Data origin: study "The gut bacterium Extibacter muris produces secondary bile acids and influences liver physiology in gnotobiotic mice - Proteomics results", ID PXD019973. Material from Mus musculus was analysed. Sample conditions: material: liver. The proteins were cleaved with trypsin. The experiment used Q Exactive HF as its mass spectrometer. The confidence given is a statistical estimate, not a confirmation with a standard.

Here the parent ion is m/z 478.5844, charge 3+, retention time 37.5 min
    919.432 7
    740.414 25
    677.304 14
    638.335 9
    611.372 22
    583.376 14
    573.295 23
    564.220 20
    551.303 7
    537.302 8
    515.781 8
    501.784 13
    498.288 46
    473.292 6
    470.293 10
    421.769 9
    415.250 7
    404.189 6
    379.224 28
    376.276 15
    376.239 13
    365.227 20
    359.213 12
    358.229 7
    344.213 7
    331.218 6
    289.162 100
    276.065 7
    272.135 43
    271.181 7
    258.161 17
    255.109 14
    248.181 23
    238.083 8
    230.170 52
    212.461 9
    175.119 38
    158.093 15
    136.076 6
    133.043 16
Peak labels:
175.119,y1
289.162,y2
404.189,y3
564.220,y4
677.304,y5
919.432,y7
359.213,b1
258.161,b2++
379.224,b4++
515.781,b6++
573.295,b7++
158.093,y1-NH3
272.135,y2-NH3
498.288,b2-NH3
611.372,b3-NH3
740.414,b4-NH3
331.218,a1
276.065,internal C(+57.02)D
133.043,immonium C(cam)
230.170,cleaved tag
Best hit: (+229.16)-ERLELC(+57.02)DNR
Confidence: 0.99
Other possibilities: nothing close
Modified residues: a TMT 6/10/11-plex tag on the N-terminus and carbamidomethylation on C6 | Theoretical neutral mass: 1432.7296 Da | Intensity explained: 71% | Cleavages seen: 7 of 8 | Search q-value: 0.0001 | Neutral mass: 1432.731 Da